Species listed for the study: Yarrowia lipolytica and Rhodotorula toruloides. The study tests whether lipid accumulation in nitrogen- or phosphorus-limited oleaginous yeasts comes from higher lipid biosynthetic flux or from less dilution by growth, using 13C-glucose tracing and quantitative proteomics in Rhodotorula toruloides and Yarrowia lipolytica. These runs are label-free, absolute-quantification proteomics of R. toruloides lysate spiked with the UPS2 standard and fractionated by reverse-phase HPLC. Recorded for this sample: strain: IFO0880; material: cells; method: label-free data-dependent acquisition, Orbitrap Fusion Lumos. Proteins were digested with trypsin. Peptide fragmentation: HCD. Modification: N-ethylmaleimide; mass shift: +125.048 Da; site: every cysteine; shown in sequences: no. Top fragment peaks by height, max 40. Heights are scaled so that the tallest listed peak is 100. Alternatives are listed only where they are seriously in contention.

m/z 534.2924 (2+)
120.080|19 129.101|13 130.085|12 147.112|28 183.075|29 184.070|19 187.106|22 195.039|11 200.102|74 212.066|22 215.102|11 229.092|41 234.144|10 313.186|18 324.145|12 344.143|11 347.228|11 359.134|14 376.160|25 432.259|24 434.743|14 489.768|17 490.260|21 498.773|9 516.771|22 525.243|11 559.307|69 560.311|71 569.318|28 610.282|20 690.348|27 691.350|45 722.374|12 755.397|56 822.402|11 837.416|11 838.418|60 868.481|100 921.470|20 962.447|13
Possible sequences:
1) AQLWHWVK [99%]
Modifications: none
Calculated monoisotopic mass: 1066.5712 Da
Error: -0.9 ppm
Intensity explained: 44%
Bond coverage: 7 of 7
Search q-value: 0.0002
Observed mass: 1066.570 Da
Annotated peaks: 147.112: y1; 432.259: y3; 569.318: y4; 755.397: y5; 868.481: y6; 434.743: y6++; 498.773: y7++; 200.102: b2; 313.186: b3; 822.402: b6; 921.470: b7; 129.101: y1-H2O; 130.085: y1-NH3; 490.260: y7-NH3++; 183.075: b2-NH3; 324.145: internal WH
Probably mixed in: NNFMPDLSK (2+), giving 229.092: b2; 234.144: y2; 347.228: y3; 376.160: b3; 559.307: y5; 690.348: y6; 837.416: y7